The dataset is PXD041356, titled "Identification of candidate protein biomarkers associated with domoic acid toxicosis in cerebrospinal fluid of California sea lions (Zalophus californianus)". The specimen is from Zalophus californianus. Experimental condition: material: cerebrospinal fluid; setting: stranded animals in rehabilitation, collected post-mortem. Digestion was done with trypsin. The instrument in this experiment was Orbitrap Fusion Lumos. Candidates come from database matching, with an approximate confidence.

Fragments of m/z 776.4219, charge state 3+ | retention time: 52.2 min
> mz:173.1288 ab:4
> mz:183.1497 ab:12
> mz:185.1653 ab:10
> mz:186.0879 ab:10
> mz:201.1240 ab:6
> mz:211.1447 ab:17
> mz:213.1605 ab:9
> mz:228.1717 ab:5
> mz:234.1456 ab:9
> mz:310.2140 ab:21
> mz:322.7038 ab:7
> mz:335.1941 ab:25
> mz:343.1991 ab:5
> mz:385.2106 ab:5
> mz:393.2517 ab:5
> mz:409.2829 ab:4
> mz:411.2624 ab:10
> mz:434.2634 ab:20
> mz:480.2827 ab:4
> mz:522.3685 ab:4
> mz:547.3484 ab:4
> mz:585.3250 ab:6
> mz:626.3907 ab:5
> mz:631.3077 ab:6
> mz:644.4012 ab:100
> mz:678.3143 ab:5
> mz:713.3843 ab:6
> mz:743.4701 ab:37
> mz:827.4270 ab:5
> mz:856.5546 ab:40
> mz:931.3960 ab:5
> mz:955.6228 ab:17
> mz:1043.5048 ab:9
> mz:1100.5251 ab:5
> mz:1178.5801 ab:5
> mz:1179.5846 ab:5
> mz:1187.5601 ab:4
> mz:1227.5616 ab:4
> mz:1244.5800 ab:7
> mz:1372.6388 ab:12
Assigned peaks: 234.1456 y2 +SK | 335.1941 y3 +T | 434.2634 y4 +V | 547.3484 y5 +I | 644.4012 y6 +P | 322.7038 y6^2 | 743.4701 y7 +V | 856.5546 y8 +I | 955.6228 y9 +V | 228.1717 b2 +VK | 343.1991 b3 +D | 585.3250 b5 +LE | 713.3843 b6 +Q | 827.4270 b7 +N | 1043.5048 b9 +TD | 1100.5251 b10 +G | 1187.5601 b11 +S | 1244.5800 b12 +G | 1372.6388 b13 +Q | 626.3907 y6-H2O | 211.1447 b2-NH3 | 1227.5616 b12-NH3 | 678.3143 b13-NH3^2 | 173.1288 int VT-CO | 185.1653 int VI-CO | 186.0879 int GQ | 201.1240 int VT | 213.1605 int VI | 310.2140 int IVP | 409.2829 int VIVP | 411.2624 int PIVT
Candidate: VKDLEQNTDGSGQVIVPIVTSK, 0.99
Mods: none
Elemental formula: C100H171N27O36
Monoisotopic mass: 2326.2380 Da
Error: +2.5 ppm
Share of listed intensity explained: 89%
Backbone bonds with an ion: 17 of 21
From protein: Complement C4-B-like (LOC113927201, A0A6J2DQU4)
Position in protein: 416-437
Protein's organism: Zalophus californianus
Stretches of unproven order: V1-K2, L4-E5, T8-D9, S21-K22